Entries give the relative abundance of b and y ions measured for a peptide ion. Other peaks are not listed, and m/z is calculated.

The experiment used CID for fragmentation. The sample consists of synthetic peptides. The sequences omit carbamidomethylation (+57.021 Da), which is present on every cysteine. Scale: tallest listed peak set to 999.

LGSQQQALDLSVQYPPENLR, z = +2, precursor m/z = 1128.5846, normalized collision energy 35
386.203 4 b4
402.246 19 y3
514.262 9 b5
531.289 10 y4
601.812 1 y10++
628.341 44 y5
642.321 11 b6
658.354 1 y11++
713.358 17 b7
715.867 4 y12++
725.394 999 y6
772.409 2 y13++
807.928 3 y14++
826.442 36 b8
871.957 5 y15++
888.457 296 y7
935.987 6 y16++
941.469 75 b9
1000.016 39 y17++
1016.516 213 y8
1043.532 17 y18++
1054.553 100 b10
1072.043 9 y19++
1115.584 110 y9
1141.585 18 b11
1202.616 238 y10
1240.653 47 b12
1315.700 116 y11
1368.712 110 b13
1430.727 169 y12
1531.775 400 b14
1543.812 64 y13
1614.849 53 y14
1628.828 16 b15
1725.881 7 b16
1742.907 22 y15
1854.923 17 b17
1870.966 4 y16
1968.966 9 b18

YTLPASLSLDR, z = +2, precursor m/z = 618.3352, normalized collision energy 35
175.119 4 y1
265.118 47 b2
290.146 8 y2
302.177 2 y5++
345.693 3 y6++
378.202 20 b3
381.211 1 y7++
403.230 18 y3
429.738 187 y8++
475.255 17 b4
486.280 311 y9++
490.262 73 y4
536.803 22 y10++
546.292 14 b5
603.346 46 y5
633.324 10 b6
690.378 55 y6
746.408 30 b7
761.415 43 y7
833.440 6 b8
858.468 999 y8
946.524 5 b9
971.552 108 y9
1061.551 13 b10
1072.600 12 y10

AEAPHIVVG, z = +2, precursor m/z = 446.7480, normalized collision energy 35
175.108 150 y2
201.087 144 b2
272.124 48 b3
274.176 14 y3
310.164 2 b6++
346.708 26 y7++
359.698 99 b7++
369.177 2 b4
387.260 7 y4
409.232 999 b8++
411.229 11 y8++
506.236 8 b5
524.319 9 y5
619.320 42 b6
621.372 87 y6
692.409 291 y7
718.388 388 b7
817.457 51 b8
821.452 1 y8

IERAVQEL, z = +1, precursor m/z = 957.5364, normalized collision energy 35
389.203 12 y3
399.235 90 b3
470.272 42 b4
488.271 3 y4
559.309 6 y5
569.341 54 b5
697.399 126 b6
715.410 564 y6
826.442 453 b7
844.452 999 y7

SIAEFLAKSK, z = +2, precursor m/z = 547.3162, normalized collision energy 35
201.123 229 b2
234.145 103 y2
272.160 90 b3
273.684 1 y5++
347.218 35 y6++
362.240 92 y3
401.203 70 b4
411.740 21 y7++
433.277 214 y4
447.258 841 y8++
503.800 68 y9++
661.356 42 b6
693.429 454 y6
732.393 49 b7
822.472 309 y7
860.488 32 b8
893.509 999 y8
947.520 67 b9
1006.593 1 y9